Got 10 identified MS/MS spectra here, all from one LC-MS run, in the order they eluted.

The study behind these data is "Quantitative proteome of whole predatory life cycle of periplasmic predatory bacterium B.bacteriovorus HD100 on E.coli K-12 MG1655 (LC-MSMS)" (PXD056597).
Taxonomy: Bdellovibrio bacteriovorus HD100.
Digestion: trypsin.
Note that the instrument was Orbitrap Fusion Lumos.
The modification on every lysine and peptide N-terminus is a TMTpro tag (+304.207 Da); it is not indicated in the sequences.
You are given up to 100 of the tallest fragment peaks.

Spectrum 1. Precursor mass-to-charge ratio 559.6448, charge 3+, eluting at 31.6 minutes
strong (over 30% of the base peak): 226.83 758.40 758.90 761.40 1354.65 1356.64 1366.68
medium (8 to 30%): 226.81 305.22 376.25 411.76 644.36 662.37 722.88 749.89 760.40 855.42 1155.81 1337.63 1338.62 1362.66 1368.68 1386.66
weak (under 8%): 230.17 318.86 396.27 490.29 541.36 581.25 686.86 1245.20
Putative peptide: ANSYDKNTR
P(correct): 0.90
Elemental formula: C59[13C]14H119N17[15N]4O23
Fragment ions: cleaved tag = 305.22, b1 = 376.25, y4++ = 411.76, b2 = 490.29, b6++ = 644.36, b5 = 855.42

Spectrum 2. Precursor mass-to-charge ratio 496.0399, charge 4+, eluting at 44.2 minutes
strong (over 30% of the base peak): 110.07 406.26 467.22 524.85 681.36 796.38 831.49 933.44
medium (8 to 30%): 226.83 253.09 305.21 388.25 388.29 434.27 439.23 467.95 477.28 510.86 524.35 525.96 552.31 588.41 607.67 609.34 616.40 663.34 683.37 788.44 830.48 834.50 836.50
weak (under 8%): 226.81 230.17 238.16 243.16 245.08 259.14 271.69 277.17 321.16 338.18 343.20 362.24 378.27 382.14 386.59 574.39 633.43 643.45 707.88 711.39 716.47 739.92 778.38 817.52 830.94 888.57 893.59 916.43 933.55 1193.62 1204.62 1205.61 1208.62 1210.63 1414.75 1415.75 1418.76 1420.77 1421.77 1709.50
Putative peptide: TPIKHDEITYR
P(correct): 0.99
Elemental formula: C77[13C]14H147N19[15N]4O25
Fragment ions: Imm-H = 110.07, int(DE) = 245.08, int(HD) = 253.09, cleaved tag = 305.21, y2-NH3 = 321.16, y2 = 338.18, a1 = 378.27, int(HDE) = 382.14, b1 = 406.26, b6+++ = 434.27, y3 = 439.23, y7++ = 467.22, b7+++ = 477.28, b4++ = 524.85, y10+++ = 525.96, y4 = 552.31, a3 = 588.41, b3 = 616.40, int(PIK) = 643.45, y5-H2O = 663.34, y5 = 681.36, y8++ = 683.37, y9++ = 739.92, y6-H2O = 778.38, y10++ = 788.44, y6 = 796.38, y7 = 933.44

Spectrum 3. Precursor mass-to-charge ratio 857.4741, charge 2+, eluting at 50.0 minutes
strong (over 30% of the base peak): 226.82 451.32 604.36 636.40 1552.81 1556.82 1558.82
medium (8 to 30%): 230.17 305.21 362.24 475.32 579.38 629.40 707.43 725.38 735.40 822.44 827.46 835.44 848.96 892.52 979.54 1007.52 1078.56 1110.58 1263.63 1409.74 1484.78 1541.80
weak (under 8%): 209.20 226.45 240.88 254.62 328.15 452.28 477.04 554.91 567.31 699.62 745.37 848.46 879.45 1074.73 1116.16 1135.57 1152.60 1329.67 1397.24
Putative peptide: GLEMSGQAGQK
P(correct): 0.99
Elemental formula: C60[13C]14H126N16[15N]4O23S
Fragment ions: cleaved tag = 305.21, b1 = 362.24, y1 = 451.32, b2 = 475.32, y2 = 579.38, b3 = 604.36, y3 = 636.40, y4 = 707.43, b4 = 735.40, b5 = 822.44, precursor-NH3++ = 848.96, b6 = 879.45, y6 = 892.52, y7 = 979.54, b7 = 1007.52, b8 = 1078.56, y8 = 1110.58, b9 = 1135.57, b10 = 1263.63

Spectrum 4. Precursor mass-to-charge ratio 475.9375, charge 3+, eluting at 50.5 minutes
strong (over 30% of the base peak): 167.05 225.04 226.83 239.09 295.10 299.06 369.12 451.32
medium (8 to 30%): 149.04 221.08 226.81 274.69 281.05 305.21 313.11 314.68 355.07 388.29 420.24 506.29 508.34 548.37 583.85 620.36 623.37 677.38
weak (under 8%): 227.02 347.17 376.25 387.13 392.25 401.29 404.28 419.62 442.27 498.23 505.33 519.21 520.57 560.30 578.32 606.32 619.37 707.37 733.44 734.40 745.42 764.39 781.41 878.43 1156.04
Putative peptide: DWTGNPK
P(correct): 0.90
Elemental formula: C52[13C]14H102N12[15N]4O18
Fragment ions: y2++ = 274.69, cleaved tag = 305.21, a1 = 392.25, b1 = 420.24, y1 = 451.32, y2 = 548.37, a2 = 578.32, b2 = 606.32, b3 = 707.37, b4 = 764.39, b5 = 878.43

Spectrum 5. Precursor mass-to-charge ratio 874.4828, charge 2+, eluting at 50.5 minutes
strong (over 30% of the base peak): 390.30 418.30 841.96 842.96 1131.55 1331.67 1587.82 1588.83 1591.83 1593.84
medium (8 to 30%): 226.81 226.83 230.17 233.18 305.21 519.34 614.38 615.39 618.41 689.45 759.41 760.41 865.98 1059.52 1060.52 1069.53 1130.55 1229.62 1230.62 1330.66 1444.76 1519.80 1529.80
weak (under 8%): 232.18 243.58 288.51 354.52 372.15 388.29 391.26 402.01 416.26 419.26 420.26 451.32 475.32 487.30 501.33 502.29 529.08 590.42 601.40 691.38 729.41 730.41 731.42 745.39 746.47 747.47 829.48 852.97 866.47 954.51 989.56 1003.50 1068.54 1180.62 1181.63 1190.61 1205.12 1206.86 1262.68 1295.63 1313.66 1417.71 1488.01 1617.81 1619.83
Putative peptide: ITVAGGGESGQAGAIR
P(correct): 0.99
Elemental formula: C67[13C]7H127N21[15N]2O25
Fragment ions: cleaved tag = 305.21, a1 = 390.30, y4 = 416.26, b1 = 418.30, y5 = 487.30, b2-H2O = 501.33, b2 = 519.34, a3 = 590.42, b3 = 618.41, b4 = 689.45, b5 = 746.47, y8 = 759.41, b8 = 989.56, y12 = 1059.52, y13 = 1130.55, y14 = 1229.62, y15 = 1330.66

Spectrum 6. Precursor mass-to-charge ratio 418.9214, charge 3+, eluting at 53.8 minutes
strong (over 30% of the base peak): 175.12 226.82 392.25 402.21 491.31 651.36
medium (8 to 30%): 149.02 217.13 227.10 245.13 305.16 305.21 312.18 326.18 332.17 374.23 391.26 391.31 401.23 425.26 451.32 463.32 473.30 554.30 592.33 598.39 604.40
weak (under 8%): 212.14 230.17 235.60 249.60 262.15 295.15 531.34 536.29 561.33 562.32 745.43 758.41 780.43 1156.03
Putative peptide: SVLPELHR
P(correct): 0.99
Elemental formula: C50[13C]7H96N14[15N]2O15
Fragment ions: y1 = 175.12, int(PE) = 227.10, y2-NH3 = 295.15, cleaved tag = 305.21, y2 = 312.18, y5++ = 326.18, b1 = 392.25, y3 = 425.26, a2 = 463.32, b2-H2O = 473.30, b2 = 491.31, y4-H2O = 536.29, y4 = 554.30, b3 = 604.40, y5 = 651.36

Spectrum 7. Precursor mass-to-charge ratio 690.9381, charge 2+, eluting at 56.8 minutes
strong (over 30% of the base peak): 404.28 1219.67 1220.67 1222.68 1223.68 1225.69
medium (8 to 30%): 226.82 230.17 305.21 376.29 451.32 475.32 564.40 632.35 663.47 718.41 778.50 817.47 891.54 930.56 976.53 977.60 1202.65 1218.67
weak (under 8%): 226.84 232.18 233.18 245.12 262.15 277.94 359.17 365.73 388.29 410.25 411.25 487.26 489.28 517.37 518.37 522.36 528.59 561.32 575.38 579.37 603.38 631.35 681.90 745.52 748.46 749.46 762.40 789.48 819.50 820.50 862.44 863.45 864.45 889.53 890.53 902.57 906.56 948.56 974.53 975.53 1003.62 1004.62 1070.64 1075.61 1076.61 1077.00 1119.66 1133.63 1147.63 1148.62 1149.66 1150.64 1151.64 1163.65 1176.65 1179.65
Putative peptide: VAQDVIK
P(correct): 0.99
Elemental formula: C50[13C]14H111N11[15N]4O17
Fragment ions: cleaved tag = 305.21, a1 = 376.29, b1 = 404.28, y1 = 451.32, b2 = 475.32, y2 = 564.40, a3 = 575.38, b3 = 603.38, y3 = 663.47, b4 = 718.41, y4 = 778.50, a5 = 789.48, b5 = 817.47, y5-NH3 = 889.53, a6 = 902.57, y5 = 906.56, b6 = 930.56, y6 = 977.60

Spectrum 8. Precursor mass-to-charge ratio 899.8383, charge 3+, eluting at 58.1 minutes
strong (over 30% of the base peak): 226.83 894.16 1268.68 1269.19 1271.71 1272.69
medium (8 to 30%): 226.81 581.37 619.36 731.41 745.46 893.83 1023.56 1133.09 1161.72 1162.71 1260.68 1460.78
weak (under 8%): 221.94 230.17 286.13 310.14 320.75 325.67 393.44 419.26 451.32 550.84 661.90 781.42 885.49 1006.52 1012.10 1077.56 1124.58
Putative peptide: LRELGVQASSDTIGETERK
P(correct): 0.90
Elemental formula: C102[13C]14H199N29[15N]4O39
Fragment ions: y4++ = 419.26, y1 = 451.32, b7++ = 550.84, y8++ = 619.36, b12++ = 781.42, precursor-H2O+++ = 893.83, precursor-NH3+++ = 894.16, y6-NH3 = 1006.52, y6 = 1023.56, b11 = 1460.78

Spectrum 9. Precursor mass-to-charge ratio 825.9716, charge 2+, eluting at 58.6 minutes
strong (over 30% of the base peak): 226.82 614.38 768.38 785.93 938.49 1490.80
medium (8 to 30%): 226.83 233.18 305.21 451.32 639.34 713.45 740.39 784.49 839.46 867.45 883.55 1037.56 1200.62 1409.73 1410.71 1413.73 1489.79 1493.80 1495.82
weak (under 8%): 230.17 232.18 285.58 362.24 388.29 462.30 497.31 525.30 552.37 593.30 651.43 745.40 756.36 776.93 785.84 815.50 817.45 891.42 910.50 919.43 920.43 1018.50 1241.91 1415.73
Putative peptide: GYNEVAVYK
P(correct): 0.99
Elemental formula: C64[13C]14H121N13[15N]4O21
Fragment ions: cleaved tag = 305.21, b1 = 362.24, y1 = 451.32, a2 = 497.31, b2 = 525.30, y2 = 614.38, b3 = 639.34, y3 = 713.45, a4 = 740.39, b4 = 768.38, y4 = 784.49, precursor-NH3++ = 817.45, a5 = 839.46, b5 = 867.45, y5 = 883.55, a6 = 910.50, b6 = 938.49, b7 = 1037.56, b8 = 1200.62

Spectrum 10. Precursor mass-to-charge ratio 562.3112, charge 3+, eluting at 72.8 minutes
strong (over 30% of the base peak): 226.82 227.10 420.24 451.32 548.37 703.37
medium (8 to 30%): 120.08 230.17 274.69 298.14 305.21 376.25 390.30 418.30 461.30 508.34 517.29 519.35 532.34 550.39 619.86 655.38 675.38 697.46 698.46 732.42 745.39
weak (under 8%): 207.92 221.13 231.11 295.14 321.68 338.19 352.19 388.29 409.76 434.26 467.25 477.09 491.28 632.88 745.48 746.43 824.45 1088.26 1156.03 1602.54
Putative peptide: DPWFTADPK
P(correct): 0.95
Elemental formula: C67[13C]14H119N13[15N]4O21
Fragment ions: Imm-F = 120.08, y2++ = 274.69, cleaved tag = 305.21, b1 = 420.24, y1 = 451.32, b2 = 517.29, y2 = 548.37, a3 = 675.38, b3 = 703.37